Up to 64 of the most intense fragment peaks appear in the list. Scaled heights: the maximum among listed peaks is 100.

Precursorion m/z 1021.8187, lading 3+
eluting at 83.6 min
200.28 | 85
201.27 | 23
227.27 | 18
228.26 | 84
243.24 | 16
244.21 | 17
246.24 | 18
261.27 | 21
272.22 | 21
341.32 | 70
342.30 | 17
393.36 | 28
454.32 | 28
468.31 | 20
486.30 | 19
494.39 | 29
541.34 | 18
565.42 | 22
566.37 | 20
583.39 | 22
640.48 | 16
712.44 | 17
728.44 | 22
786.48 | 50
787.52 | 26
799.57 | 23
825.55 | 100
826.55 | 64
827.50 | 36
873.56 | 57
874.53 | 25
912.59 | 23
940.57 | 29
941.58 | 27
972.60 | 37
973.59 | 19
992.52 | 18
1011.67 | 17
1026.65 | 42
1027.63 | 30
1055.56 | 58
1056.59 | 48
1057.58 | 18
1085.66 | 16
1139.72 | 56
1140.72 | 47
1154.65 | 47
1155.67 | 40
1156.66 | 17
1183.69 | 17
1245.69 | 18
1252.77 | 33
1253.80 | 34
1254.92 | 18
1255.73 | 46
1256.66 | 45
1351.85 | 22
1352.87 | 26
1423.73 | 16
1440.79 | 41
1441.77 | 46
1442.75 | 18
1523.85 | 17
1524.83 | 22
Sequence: ELQDIEVPESYSGELEC(+57.02)IVSPENIEGK
Confidence: good, 90%
Also possible: n/a
Modifications: carbamidomethylation on C17 | Precursor error: +2.1 ppm | Backbone bonds with an ion: 9 of 26 | Species: Homo sapiens | Neutral mass: 3062.434 Da | Residues whose order the peaks leave open: E1-L2, Q3-D4, I5-E6, V7-E16, P21-E22, N23-K27
Annotated peaks: 243.24 [b2], 468.31 [b4-H2O], 486.30 [b4], 728.44 [b6], 786.48 [y7], 787.52 [y7 13C], 873.56 [y8], 874.53 [y8 13C], 972.60 [y9], 973.59 [y9 13C], 1085.66 [y10], 1139.72 [b20++], 1245.69 [y11], 1252.77 [b22++]

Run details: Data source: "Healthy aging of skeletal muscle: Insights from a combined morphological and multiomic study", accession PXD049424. The material is from Homo sapiens. The digest was prepared with trypsin. Recorded with HCD fragmentation (instrument: Orbitrap Fusion Lumos). Fragment masses are of low resolution, good to about 0.5 m/z.